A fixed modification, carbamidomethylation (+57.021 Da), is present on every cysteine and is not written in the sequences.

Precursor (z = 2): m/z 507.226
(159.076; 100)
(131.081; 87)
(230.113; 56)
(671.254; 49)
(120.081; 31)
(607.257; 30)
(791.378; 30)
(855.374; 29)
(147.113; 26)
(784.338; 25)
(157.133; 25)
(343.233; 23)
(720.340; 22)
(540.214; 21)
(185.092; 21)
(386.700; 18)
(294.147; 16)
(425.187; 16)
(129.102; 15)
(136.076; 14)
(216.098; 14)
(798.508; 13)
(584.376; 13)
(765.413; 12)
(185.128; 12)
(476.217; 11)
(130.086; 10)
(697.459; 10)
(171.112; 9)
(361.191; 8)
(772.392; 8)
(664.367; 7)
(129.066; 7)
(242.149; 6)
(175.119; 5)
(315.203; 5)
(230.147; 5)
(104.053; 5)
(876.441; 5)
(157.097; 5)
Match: SAALMDMM[Oxidation]K
Certainty: good
Competing matches: SAALMDM[Oxidation]MK (speculative)
Calculated mass: 1012.4392 Da
Peak identities, taking the likeliest candidate:
Imm-M	104.053
y1-H2O	129.102
y1-NH3	130.086
a2	131.081
y1	147.113
int(AL-CO)	157.133
b2	159.076
int(AL)	185.128
b3	230.113
y2	294.147
y3-CH4SO	361.191
y3	425.187
y4-CH4SO	476.217
y4	540.214
y5-CH4SO	607.257
y5	671.254
y6-CH4SO	720.340
y6	784.338
y7-CH4SO	791.378
y7	855.374

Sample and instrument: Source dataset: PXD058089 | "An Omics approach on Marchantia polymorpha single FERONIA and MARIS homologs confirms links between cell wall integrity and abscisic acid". Taxon: Marchantia polymorpha. Conditions of this sample: run type: fraction series; material: thallus with rhizoids; pooled conditions: Tak-1, Tak-2, Mpfer-1, Mpmri-1; extract: strong cation exchange fractionation; fraction: SCX fraction 5. The enzyme used for digestion was trypsin. Acquisition: HCD on Q Exactive Plus.